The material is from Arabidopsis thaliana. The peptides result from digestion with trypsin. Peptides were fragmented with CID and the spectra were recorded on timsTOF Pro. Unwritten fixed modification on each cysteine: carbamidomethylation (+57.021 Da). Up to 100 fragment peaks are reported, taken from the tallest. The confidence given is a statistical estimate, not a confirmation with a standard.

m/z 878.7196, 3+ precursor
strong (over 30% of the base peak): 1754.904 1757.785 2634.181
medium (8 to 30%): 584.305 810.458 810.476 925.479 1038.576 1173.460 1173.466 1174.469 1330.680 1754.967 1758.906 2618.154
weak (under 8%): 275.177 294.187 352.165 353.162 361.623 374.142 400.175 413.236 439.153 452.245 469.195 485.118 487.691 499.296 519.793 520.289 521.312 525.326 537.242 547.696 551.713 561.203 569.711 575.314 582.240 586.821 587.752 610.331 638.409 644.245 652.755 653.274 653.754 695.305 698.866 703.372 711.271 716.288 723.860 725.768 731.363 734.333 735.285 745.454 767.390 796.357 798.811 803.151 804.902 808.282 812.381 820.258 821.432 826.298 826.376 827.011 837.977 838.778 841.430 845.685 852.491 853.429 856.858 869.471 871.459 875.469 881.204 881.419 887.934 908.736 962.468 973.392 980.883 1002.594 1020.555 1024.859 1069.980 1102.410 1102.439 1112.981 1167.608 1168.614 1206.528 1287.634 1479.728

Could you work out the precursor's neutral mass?
M = (m/z − 1.00728) × 3 = 2633.137 Da.

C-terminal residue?
Lysine (K)

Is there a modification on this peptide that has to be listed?
Modifications to report: none.

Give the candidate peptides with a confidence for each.
SHQDNEDFEAMYELDGDLIHQK
Certainty: 0.99

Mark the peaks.
ion	m/z
y2	275.177
y4	525.326
y5	638.409
y7	810.458
y8	925.479
y9	1038.576
y9^2	519.793
y10	1167.608
y10^2	584.305
y11	1330.680
y12^2	731.363
y16^2	962.468
b3	353.162
b5	582.240
b6	711.271
b7	826.298
b8	973.392
b9	1102.410
b9^2	551.713
b10	1173.460
b11^2	652.755
b13^2	798.811
y9-H2O	1020.555
y10-H2O^2	575.314
b7-H2O	808.282
b11-NH3^2	644.245
b12-NH3^2	725.768
precursor	2634.181
y10 M+1	1168.614
b10 M+1	1174.469